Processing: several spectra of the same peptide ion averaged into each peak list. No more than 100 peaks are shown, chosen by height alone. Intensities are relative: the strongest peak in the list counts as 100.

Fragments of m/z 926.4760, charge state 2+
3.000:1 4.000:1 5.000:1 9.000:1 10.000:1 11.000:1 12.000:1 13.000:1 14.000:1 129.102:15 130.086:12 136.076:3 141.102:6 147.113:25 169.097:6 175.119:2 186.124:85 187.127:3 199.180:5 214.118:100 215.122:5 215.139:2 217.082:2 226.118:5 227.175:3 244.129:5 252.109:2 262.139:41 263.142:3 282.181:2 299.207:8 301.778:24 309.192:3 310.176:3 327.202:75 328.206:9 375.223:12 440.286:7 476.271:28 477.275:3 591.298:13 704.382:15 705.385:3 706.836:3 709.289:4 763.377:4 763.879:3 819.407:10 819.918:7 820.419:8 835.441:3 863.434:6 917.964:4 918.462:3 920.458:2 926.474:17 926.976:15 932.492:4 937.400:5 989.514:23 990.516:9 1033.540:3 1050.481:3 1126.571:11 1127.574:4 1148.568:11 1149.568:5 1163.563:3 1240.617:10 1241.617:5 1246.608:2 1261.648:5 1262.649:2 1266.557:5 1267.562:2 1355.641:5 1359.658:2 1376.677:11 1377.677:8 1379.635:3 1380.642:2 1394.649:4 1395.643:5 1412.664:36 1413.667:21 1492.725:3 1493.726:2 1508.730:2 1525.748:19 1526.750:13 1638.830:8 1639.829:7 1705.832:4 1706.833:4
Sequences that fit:
* NVLLGDNHGLDIDTLDK, probability 99%
PTMs: none | Explained intensity: 90% | Bonds covered: 15 of 16 | From protein: Glycine dehydrogenase (decarboxylating) (gcvP, P33195) | Residues: 438-454 | Species: Escherichia coli
Matched peaks: 147.113 is y1 | 262.139 is y2 | 375.223 is y3 | 476.271 is y4 | 591.298 is y5 | 704.382 is y6 | 819.407 is y7 | 932.492 is y8 | 989.514 is y9 | 1126.571 is y10 | 1240.617 is y11 | 1355.641 is y12 | 1412.664 is y13 | 706.836 is y13 2+ | 1525.748 is y14 | 763.377 is y14 2+ | 1638.830 is y15 | 214.118 is b2 | 327.202 is b3 | 440.286 is b4 | 863.434 is b8 | 920.458 is b9 | 1033.540 is b10 | 1148.568 is b11 | 1261.648 is b12 | 1376.677 is b13 | 1705.832 is b16 | 129.102 is y1-H2O | 130.086 is y1-NH3 | 244.129 is y2-H2O | 1394.649 is y13-H2O | 1395.643 is y13-NH3 | 1508.730 is y14-NH3 | 309.192 is b3-H2O | 310.176 is b3-NH3 | 1359.658 is b13-NH3 | 186.124 is a2 | 299.207 is a3 | 835.441 is a8 | 917.964 is p-NH3 2+ | 926.474 is p 2+ | 199.180 is int. LL-CO | 215.139 is int. TL | 217.082 is int. DT | 227.175 is int. LL | 252.109 is int. NH | 187.127 is a2 M+1 | 215.122 is b2 M+1 | 263.142 is y2 M+1 | 328.206 is b3 M+1 | 477.275 is y4 M+1 | 705.385 is y6 M+1 | 763.879 is y14 2+ M+1 | 820.419 is y7 M+1 | 918.462 is p-NH3 2+ M+1 | 926.976 is p 2+ M+1 | 990.516 is y9 M+1 | 1127.574 is y10 M+1 | 1149.568 is b11 M+1 | 1241.617 is y11 M+1 | 1262.649 is b12 M+1 | 1377.677 is b13 M+1 | 1413.667 is y13 M+1 | 1526.750 is y14 M+1 | 1639.829 is y15 M+1 | 1706.833 is b16 M+1

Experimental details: The sample was taken from Escherichia coli. The fragments were produced by HCD.